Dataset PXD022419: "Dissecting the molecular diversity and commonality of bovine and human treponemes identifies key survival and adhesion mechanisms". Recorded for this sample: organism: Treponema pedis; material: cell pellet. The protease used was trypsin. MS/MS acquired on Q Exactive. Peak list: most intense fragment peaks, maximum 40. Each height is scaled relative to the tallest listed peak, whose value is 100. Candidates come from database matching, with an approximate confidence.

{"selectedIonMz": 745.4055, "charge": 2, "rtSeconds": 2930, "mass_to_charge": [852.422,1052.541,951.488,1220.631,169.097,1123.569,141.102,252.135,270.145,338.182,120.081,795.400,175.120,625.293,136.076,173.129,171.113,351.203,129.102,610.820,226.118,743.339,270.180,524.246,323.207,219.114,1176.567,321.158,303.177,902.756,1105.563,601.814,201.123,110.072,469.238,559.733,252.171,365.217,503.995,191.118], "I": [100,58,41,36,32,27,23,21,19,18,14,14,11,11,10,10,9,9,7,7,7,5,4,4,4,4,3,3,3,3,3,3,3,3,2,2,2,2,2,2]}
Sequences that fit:
* LGVPATVGGLTGEYR (99%)
Modifications: none
Molecular formula: C66H108N18O21
Theoretical neutral mass: 1488.7936 Da
Precursor error: +1.9 ppm
Precursor neutral mass: 1488.796 Da
Assigned peaks:
m/z 175.120: y1
m/z 338.182: y2
m/z 524.246: y4
m/z 625.293: y5
m/z 795.400: y7
m/z 852.422: y8
m/z 951.488: y9
m/z 1052.541: y10
m/z 1123.569: y11
m/z 1220.631: y12
m/z 610.820: y12²⁺
m/z 171.113: b2
m/z 270.180: b3
m/z 321.158: y2-NH3
m/z 1105.563: y11-H2O
m/z 601.814: y12-H2O²⁺
m/z 252.171: b3-H2O
m/z 141.102: int PA-CO
m/z 169.097: int PA
m/z 173.129: int TV-CO
m/z 201.123: int TV
m/z 252.135: int PAT-H2O
m/z 270.145: int PAT
m/z 136.076: Y immonium